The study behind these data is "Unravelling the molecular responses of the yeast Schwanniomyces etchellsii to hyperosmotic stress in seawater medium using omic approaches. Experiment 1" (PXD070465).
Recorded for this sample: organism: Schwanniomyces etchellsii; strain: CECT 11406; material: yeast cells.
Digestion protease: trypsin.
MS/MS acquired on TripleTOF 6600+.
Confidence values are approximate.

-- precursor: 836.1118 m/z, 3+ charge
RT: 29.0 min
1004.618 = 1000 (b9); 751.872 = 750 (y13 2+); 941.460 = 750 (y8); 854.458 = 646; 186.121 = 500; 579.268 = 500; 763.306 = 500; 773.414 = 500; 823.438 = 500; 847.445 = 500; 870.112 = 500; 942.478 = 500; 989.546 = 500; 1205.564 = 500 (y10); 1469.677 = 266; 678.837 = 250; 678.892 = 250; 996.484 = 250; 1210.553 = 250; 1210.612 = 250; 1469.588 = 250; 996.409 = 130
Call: KVNIPPELLPAETYSYYGPLNK (tentative)
Measured neutral mass: 2505.314 Da